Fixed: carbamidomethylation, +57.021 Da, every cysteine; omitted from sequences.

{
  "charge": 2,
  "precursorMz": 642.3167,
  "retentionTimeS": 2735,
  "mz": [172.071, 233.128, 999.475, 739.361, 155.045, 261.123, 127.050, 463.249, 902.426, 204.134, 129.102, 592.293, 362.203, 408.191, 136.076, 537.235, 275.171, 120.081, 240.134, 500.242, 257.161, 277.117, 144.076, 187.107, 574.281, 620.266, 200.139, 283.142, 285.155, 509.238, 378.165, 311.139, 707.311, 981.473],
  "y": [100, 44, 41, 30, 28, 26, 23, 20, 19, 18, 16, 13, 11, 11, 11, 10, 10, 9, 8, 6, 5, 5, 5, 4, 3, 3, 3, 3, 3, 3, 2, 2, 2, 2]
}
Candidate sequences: no peptide assigned
Neutral mass: 1282.619 Da

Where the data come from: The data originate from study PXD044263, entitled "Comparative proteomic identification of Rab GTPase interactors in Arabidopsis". The material is from Arabidopsis thaliana. Liquid-grown seedling roots treated with NAA; DTSSP crosslinking, microsome solubilisation in CHAPS, anti-GFP magnetic bead co-IP; short SDS-PAGE, in-gel trypsin digestion; C18 nanoLC 60 min gradient, Q Exactive HF, top-12 HCD. Sample details: strain: Col-0; material: roots; treatment: naphthyl acetic acid; dose: 5 µM; time: 3 days after treatment (17 days growth); medium: 0.3x Murashige and Skoog, 1% sucrose, liquid; extract: anti-GFP co-immunoprecipitation of crosslinked microsomes. Proteins were subjected to digestion with trypsin.